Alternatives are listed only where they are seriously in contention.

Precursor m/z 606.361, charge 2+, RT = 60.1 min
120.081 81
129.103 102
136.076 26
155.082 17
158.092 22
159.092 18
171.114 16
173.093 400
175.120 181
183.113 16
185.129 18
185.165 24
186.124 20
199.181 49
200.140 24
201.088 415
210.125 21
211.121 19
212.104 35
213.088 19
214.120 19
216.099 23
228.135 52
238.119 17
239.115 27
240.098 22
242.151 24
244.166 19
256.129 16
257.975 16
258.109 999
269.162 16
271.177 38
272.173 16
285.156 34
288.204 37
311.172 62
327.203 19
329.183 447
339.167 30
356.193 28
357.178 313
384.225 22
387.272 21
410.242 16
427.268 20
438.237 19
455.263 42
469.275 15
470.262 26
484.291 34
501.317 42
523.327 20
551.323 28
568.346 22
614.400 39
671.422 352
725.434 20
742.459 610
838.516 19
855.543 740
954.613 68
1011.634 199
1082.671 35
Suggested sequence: unidentified

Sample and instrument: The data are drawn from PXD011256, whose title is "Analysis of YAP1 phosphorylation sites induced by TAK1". organism=Homo sapiens. The sample: strain: HEK293T; material: cells; genotype: Flag-YAP with HA-TAK1 kinase-dead overexpression; extract: anti-Flag immunoprecipitate (YAP). Cleavage enzyme: trypsin. Spectra were acquired by HCD fragmentation; the instrument was LTQ Orbitrap Elite.